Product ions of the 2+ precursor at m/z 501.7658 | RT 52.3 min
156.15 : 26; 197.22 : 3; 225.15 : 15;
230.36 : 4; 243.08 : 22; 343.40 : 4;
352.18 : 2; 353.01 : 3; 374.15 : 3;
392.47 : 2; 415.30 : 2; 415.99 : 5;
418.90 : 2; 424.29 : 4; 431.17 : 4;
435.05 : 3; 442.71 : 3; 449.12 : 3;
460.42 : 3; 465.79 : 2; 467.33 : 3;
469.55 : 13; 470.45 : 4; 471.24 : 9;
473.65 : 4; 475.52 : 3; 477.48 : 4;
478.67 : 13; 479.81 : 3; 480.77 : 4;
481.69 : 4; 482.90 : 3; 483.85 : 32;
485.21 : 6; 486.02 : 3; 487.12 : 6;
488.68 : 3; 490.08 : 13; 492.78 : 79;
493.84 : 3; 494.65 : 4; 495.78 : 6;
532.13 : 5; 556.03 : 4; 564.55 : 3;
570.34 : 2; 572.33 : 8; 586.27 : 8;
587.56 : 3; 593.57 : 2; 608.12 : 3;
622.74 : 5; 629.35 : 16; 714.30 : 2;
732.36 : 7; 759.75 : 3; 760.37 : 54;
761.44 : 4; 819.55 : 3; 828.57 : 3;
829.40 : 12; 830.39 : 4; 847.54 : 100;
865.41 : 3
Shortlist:
  (tmt)-LQTGMSH	99%
Modified residues: a TMT 6/10/11-plex tag on the N-terminus
Theoretical neutral mass: 1001.5167 Da
Neutral mass: 1001.517 Da
Fragment matches: 156.15 = y1; 243.08 = y2; 374.15 = y3; 431.17 = y4; 532.13 = y5; 471.24 = b2; 572.33 = b3; 629.35 = b4; 760.37 = b5; 847.54 = b6; 225.15 = y2-H2O; 829.40 = b6-H2O; 732.36 = a5; 492.78 = precursor-H2O++; 761.44 = b5 isotope

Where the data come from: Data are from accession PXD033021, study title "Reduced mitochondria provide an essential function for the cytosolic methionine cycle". The sample comes from Paratrimastix pyriformis. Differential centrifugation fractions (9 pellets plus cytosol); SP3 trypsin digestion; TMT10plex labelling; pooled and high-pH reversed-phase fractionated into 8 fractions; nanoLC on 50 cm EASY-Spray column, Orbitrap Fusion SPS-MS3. Recorded for this sample: material: cells; tmt channels: differential centrifugation subcellular fractions (LOPIT). Protease for the digest: trypsin. Instrument = Orbitrap Fusion; fragmentation = CID. Fragment m/z values are accurate only to about 0.5.